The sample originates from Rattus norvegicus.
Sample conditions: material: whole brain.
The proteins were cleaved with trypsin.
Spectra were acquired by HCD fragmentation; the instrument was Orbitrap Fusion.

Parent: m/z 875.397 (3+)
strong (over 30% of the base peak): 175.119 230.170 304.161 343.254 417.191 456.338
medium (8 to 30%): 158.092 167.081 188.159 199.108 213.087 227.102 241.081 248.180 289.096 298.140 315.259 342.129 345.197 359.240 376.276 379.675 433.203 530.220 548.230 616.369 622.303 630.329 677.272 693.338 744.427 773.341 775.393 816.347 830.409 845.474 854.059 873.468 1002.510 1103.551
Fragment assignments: y1 at 175.12, y2 at 304.16, y3 at 433.20, y4 at 548.23, y6^2+ at 417.19, b1 at 343.25, b2 at 456.34, b3 at 616.37, b4 at 744.43, b5 at 873.47, b6 at 1002.51, b7 at 1103.55, y1-NH3 at 158.09, y4-H2O at 530.22, y6-NH3 at 816.35, a1 at 315.26, a5 at 845.47, prec-CH4SO^3+ at 854.06, TP internal at 199.11, PE internal at 227.10, C[+57.0215]Q internal at 289.10, PEA internal at 298.14, whole tag at 230.17
Rank 1: [+229.1629]-LLC[+57.0215]QEETPEAM[+15.9949]EDERDEER (confidence 99%)
Mods: a TMT 6/10/11-plex tag on the N-terminus, carbamidomethylation on C3 and oxidation on M11
Share of listed intensity explained: 74%
Backbone bonds with an ion: 12 of 18
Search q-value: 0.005
Source protein: U6 small nuclear RNA (adenine-(43)-N(6))-methyltransferase (Mettl16, D3Z9M1)
Protein's organism: Rattus norvegicus
Neutral mass: 2623.169 Da
Stretches of unproven order: P8-D13, E14-R15